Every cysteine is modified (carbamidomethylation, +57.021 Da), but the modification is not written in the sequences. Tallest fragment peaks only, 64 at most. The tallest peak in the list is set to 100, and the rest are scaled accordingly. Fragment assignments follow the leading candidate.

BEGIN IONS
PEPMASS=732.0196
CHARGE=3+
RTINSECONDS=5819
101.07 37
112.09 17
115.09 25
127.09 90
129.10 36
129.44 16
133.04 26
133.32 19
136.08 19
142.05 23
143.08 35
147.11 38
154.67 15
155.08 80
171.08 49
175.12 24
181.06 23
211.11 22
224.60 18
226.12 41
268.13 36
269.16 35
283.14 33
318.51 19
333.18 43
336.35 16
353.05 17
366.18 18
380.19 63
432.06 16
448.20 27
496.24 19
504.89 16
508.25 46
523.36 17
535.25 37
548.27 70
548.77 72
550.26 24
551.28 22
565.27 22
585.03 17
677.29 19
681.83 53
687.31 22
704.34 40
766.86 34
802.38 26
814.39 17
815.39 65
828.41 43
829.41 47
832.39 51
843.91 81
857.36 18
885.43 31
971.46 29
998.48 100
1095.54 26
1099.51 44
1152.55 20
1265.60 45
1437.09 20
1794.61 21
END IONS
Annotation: y1 +K (147.11) | y3 +GE (333.18) | y4 +D (448.20) | y4++ (224.60) | y7++ +P[+15.9949]GL (366.18) | y8 +P (828.41) | y9 +G (885.43) | y10 +P[+15.9949] (998.48) | y11 +P (1095.54) | y11++ (548.27) | y12 +G (1152.55) | y13 +P[+15.9949] (1265.60) | y14++ +P (681.83) | y16++ +P[+15.9949]G (766.86) | y17++ +P (815.39) | y18++ +G (843.91) | b3 +GAP (226.12) | b4 +G (283.14) | b5 +P (380.19) | b6 +Q (508.25) | b7 +G (565.27) | b10 +PP[+15.9949]G (832.39) | b13 +PP[+15.9949]G (1099.51) | y1-H2O (129.10) | b10-H2O (814.39) | a2 (101.07) | internal-PG-CO (127.09) | internal-P[+15.9949]G-CO (143.08) | internal-PG (155.08) | internal-P[+15.9949]G (171.08) | internal-PP[+15.9949] (211.11) | internal-GPP[+15.9949] (268.13) | internal-PP[+15.9949]GLD (496.24) | internal-PP[+15.9949]GPP[+15.9949]G (535.25) | internal-PQGPP[+15.9949]G (550.26) | internal-P[+15.9949]GPP[+15.9949]GL (551.28) | y11++ isotope (548.77)
Interpretation: GAPGPQGPP[+15.9949]GPP[+15.9949]GPP[+15.9949]GPP[+15.9949]GLDGEK
Certainty: 70%
Observed mass: 2193.037 Da

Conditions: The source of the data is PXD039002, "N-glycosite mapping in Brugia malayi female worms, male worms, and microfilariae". The sample was taken from Brugia malayi. Conditions of this sample: material: whole worms; time: adult male; treatment: PNGase F deglycosylation in 18O water; extract: total tryptic peptides (no enrichment). Proteins were proteolysed with trypsin. MS/MS acquired on Q Exactive.